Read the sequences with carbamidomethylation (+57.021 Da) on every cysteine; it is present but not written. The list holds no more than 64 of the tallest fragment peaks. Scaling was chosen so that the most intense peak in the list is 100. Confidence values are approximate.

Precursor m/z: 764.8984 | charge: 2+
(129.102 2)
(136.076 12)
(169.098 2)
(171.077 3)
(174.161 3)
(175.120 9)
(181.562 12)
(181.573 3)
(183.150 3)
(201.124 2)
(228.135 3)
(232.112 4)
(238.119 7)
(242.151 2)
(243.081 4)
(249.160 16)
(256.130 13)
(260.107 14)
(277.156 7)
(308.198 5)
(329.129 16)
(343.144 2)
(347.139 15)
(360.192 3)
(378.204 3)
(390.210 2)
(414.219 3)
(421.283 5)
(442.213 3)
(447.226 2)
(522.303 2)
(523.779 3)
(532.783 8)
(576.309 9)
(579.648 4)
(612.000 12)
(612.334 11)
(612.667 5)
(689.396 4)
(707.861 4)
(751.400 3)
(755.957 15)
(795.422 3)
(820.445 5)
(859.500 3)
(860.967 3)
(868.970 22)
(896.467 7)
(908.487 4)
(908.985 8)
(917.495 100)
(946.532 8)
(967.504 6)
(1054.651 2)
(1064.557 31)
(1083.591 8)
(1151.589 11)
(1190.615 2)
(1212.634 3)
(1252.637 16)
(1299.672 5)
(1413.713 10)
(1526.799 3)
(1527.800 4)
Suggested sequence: LYTSPATCLAIYR, confident
Chemical formula: C69H109N17O20S
Intensity explained: 30%
Bonds covered: 8 of 12
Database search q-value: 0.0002
Residues whose order the peaks leave open: L1-Y2, C8-L9, A10-Y12
Peak assignments:
(129.102 2) "unknown"
(136.076 12) "imm. Y"
(169.098 2) "unknown"
(171.077 3) "unknown"
(174.161 3) "unknown"
(175.120 9) "y1"
(181.562 12) "unknown"
(181.573 3) "unknown"
(183.150 3) "unknown"
(201.124 2) "unknown"
(228.135 3) "unknown"
(232.112 4) "unknown"
(238.119 7) "int SPA-H2O"
(242.151 2) "unknown"
(243.081 4) "unknown"
(249.160 16) "a2"
(256.130 13) "int SPA"
(260.107 14) "unknown"
(277.156 7) "b2"
(308.198 5) "unknown"
(329.129 16) "unknown"
(343.144 2) "unknown"
(347.139 15) "unknown"
(360.192 3) "b3-H2O"
(378.204 3) "b3"
(390.210 2) "unknown"
(414.219 3) "unknown"
(421.283 5) "unknown"
(442.213 3) "unknown"
(447.226 2) "b4-H2O"
(522.303 2) "y4"
(523.779 3) "y9-H2O++"
(532.783 8) "y9++"
(576.309 9) "unknown"
(579.648 4) "unknown"
(612.000 12) "unknown"
(612.334 11) "unknown"
(612.667 5) "unknown"
(689.396 4) "unknown"
(707.861 4) "unknown"
(751.400 3) "unknown"
(755.957 15) "unknown"
(795.422 3) "y6"
(820.445 5) "unknown"
(859.500 3) "unknown"
(860.967 3) "unknown"
(868.970 22) "unknown"
(896.467 7) "y7"
(908.487 4) "unknown"
(908.985 8) "unknown"
(917.495 100) "unknown"
(946.532 8) "unknown"
(967.504 6) "y8"
(1054.651 2) "unknown"
(1064.557 31) "y9"
(1083.591 8) "unknown"
(1151.589 11) "y10"
(1190.615 2) "unknown"
(1212.634 3) "unknown"
(1252.637 16) "y11"
(1299.672 5) "unknown"
(1413.713 10) "unknown"
(1526.799 3) "unknown"
(1527.800 4) "unknown"

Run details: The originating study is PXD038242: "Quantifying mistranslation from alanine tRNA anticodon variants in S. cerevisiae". The sample under study is from Saccharomyces cerevisiae. The sample: material: cells; medium: medium lacking leucine and uracil. Protein cleavage by trypsin. Acquired on Orbitrap Eclipse with HCD.